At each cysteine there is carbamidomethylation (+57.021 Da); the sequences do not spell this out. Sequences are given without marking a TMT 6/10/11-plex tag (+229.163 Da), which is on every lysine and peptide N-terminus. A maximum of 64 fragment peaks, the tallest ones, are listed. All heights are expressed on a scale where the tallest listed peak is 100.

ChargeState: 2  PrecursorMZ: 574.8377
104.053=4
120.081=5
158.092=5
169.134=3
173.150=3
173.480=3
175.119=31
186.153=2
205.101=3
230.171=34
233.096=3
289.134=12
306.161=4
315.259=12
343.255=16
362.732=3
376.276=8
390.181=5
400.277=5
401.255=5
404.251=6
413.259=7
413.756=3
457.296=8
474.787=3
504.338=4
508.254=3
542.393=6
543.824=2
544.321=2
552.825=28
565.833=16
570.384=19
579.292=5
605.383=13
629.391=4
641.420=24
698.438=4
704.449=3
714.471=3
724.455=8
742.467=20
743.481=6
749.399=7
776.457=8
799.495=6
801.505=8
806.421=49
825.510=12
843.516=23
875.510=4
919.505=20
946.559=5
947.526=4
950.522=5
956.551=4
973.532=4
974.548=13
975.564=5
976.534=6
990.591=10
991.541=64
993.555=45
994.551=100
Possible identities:
#1 LGGIATTMR	firm, 99%
Chemical formula: C46[13C]4H90N13[15N]O14S
Precursor mass error: +1.9 ppm
Backbone bonds with an ion: 8 of 8
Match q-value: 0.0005
Protein: Fungal lipase-type domain-containing protein (CHLRE_17g735600v5, A0A2K3CRD1)
Observed mass: 1147.661 Da
Order not shown by the fragments: none
Assignments:
m/z 104.053: imm. M
m/z 158.092: y1-NH3
m/z 175.119: y1
m/z 230.171: intact tag
m/z 289.134: y2-NH3
m/z 306.161: y2
m/z 315.259: a1
m/z 343.255: b1
m/z 390.181: y3-NH3
m/z 400.277: b2
m/z 457.296: b3
m/z 508.254: y4
m/z 565.833: p-H2O++
m/z 570.384: b4
m/z 579.292: y5
m/z 641.420: b5
m/z 714.471: a6
m/z 724.455: b6-H2O
m/z 742.467: b6
m/z 749.399: y7
m/z 806.421: y8
m/z 825.510: b7-H2O
m/z 843.516: b7
m/z 946.559: a8
m/z 956.551: b8-H2O
m/z 974.548: b8

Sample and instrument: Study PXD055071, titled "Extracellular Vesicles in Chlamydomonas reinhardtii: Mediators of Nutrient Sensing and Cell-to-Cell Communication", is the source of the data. Sample origin: Chlamydomonas reinhardtii. Conditions of this sample: material: extracellular vesicles from culture medium. The proteins were cleaved with trypsin. Fragmentation by HCD; spectra measured on Orbitrap Fusion.